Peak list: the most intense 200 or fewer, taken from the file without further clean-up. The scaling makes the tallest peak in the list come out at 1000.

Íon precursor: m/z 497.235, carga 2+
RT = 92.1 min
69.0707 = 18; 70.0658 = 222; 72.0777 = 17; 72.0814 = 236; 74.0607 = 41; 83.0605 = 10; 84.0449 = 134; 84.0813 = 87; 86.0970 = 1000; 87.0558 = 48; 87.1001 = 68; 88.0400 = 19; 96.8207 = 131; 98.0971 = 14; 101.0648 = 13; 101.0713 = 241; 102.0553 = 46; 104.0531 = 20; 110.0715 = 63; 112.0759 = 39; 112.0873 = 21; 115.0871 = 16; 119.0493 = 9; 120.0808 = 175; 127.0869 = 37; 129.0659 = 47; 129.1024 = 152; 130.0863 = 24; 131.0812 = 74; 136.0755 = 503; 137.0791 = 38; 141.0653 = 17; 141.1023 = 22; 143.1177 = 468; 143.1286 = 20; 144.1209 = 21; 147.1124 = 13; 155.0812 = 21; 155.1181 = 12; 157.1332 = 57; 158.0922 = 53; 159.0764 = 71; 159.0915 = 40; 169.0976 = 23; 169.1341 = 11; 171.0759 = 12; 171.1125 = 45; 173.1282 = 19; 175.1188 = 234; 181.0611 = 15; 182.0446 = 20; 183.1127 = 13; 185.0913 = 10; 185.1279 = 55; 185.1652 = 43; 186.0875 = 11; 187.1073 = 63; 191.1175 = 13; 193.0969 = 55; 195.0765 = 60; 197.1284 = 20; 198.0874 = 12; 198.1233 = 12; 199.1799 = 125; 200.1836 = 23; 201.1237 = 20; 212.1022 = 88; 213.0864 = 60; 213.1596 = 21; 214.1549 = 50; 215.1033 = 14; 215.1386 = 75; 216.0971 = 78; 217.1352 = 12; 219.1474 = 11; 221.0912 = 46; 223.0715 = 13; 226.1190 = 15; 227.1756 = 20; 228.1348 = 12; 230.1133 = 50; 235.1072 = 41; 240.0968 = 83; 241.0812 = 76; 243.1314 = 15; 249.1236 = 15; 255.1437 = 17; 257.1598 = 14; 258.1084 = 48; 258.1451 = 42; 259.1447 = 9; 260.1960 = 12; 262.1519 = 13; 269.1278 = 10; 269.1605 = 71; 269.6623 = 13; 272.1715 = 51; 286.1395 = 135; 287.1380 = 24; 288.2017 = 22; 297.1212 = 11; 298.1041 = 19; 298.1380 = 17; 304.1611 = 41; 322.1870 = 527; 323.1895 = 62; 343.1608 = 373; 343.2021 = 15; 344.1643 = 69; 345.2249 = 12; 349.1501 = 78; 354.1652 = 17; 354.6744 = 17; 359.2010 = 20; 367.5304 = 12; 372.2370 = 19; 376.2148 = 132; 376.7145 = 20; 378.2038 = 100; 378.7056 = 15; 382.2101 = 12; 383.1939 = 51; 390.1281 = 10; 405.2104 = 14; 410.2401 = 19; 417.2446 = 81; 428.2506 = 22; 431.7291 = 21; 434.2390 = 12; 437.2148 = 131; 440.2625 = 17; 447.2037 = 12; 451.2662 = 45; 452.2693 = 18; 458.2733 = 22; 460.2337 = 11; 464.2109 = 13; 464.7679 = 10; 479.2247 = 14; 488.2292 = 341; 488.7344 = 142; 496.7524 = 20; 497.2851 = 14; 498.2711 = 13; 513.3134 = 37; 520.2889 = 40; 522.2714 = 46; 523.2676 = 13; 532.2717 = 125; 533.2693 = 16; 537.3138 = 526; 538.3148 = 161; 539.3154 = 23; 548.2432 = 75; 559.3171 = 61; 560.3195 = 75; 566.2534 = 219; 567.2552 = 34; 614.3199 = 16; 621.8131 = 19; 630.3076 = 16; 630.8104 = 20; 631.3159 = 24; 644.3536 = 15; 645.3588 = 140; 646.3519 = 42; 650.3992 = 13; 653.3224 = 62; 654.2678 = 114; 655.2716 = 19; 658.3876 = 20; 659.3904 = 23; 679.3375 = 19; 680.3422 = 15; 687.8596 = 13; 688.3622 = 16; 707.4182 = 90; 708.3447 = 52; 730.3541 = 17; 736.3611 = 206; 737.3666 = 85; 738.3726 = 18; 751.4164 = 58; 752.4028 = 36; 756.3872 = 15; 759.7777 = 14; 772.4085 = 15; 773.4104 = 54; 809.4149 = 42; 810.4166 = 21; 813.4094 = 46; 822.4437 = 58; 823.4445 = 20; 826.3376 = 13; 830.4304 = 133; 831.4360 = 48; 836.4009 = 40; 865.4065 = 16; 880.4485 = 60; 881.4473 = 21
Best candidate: QEGLEDFR
ID confidence: near certain, 99%
Chemical formula: C42H64N12O16 | Calculated monoisotopic mass: 992.4563 Da | Share of listed intensity explained: 35% | Backbone bonds with an ion: 7 of 7 | Neutral mass: 992.455 Da | Order not shown by the fragments: none
Peak labels: 175.1188 [y1 +R], 322.1870 [y2 +F], 437.2148 [y3 +D], 566.2534 [y4 +E], 679.3375 [y5 +L], 736.3611 [y6 +G], 865.4065 [y7 +E], 258.1084 [b2 +QE], 158.0922 [y1-NH3], 548.2432 [y4-H2O], 240.0968 [b2-H2O], 241.0812 [b2-NH3], 297.1212 [b3-H2O], 298.1041 [b3-NH3], 654.2678 [b6-H2O], 101.0713 [a1], 230.1133 [a2], 287.1380 [a3], 488.2292 [parent-H2O++], 84.0449 [E-H2O immonium], 86.0970 [L/I immonium], 88.0400 [D immonium], 102.0553 [E immonium], 112.0873 [R-NH3 immonium], 120.0808 [F immonium], 87.1001 [L/I immonium 13C], 323.1895 [y2 13C], 488.7344 [parent-H2O++ 13C], 567.2552 [y4 13C], 655.2716 [b6-H2O 13C], 680.3422 [y5 13C], 737.3666 [y6 13C], 738.3726 [y6 13C2]
Likely also present: LLEDDNKVTVSPR/3 at m/z 495.94, with 227.1756 [b2], 272.1715 [y2], 359.2010 [y3], 458.2733 [y4], 559.3171 [y5], 658.3876 [y6]

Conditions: Conditions of this sample: organism: Synechococcus; treatment: cyanophage infection. The enzyme used for digestion was trypsin. The peptide ions were fragmented by HCD; the mass spectrometer was Q Exactive.